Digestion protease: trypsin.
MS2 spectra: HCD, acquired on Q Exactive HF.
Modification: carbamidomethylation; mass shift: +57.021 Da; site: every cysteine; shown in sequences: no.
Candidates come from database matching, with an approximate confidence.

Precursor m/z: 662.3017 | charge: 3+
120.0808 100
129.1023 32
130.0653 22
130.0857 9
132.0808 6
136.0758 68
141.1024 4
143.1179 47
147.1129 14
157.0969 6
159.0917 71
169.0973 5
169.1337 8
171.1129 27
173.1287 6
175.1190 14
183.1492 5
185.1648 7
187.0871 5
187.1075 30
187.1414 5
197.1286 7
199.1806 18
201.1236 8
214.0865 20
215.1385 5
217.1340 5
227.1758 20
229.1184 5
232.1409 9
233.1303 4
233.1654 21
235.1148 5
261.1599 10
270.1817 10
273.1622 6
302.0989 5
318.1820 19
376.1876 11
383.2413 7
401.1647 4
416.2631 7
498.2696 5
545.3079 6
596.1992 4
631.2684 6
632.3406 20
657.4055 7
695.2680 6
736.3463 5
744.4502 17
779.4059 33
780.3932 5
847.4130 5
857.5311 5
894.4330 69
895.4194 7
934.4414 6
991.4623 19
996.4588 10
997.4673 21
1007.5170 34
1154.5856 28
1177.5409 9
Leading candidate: FM(ox)N(deam)GEVLWGSWYDHVK (very likely, 90%)
Calculated monoisotopic mass: 1983.8825 Da; Mass error: +0.4 ppm; Explained intensity: 36%; Cleavages seen: 9 of 15; From protein: Sulfotransferase (SULT1C, Q90WR6); Organism: Gallus gallus; Measured neutral mass: 1983.883 Da; Order not fixed by the main ion series: F1-E5, W11-Y12, H14-V15
Interpreted peaks: 120.0808 [immonium F] | 129.1023 [y1-H2O] | 130.0857 [y1-NH3] | 136.0758 [immonium Y] | 147.1129 [y1] | 159.0917 [immonium W] | 302.0989 [int(N(deam)GE)] | 383.2413 [y3] | 401.1647 [int(N(deam)GEV)] | 498.2696 [y4] | 596.1992 [b5] | 631.2684 [b6-CH4SO] | 695.2680 [b6] | 847.4130 [y6] | 934.4414 [y7] | 991.4623 [y8] | 1177.5409 [y9]